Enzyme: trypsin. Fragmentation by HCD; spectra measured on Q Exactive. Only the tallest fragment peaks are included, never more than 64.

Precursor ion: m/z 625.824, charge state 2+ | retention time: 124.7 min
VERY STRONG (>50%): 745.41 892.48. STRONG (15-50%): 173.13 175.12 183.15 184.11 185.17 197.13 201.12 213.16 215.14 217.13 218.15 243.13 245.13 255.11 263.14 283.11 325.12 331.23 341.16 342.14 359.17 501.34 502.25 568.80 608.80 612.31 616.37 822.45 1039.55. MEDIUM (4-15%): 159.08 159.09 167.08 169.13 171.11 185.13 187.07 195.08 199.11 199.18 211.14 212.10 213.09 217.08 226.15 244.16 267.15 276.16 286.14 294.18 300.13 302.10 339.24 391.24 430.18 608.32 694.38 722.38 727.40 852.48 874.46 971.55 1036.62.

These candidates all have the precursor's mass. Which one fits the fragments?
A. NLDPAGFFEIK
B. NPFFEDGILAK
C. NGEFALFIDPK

The peptide is NPFFEDGILAK (B). Matched b and y ions stand at 1 for A, 10 for B and 2 for C.

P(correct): 99%
Peaks accounted for:
- 171.11: int GI
- 184.11: a2
- 185.13: int LA
- 195.08: b2-NH3
- 201.12: y2-NH3
- 212.10: b2
- 217.13: int PF-CO
- 218.15: y2
- 245.13: int PF
- 286.14: int DGI
- 302.10: int EDG
- 331.23: y3
- 341.16: b3-H2O
- 342.14: b3-NH3
- 359.17: b3
- 501.34: y5
- 568.80: y10^2
- 616.37: y6
- 727.40: y7-H2O
- 745.41: y7
- 892.48: y8
- 1039.55: y9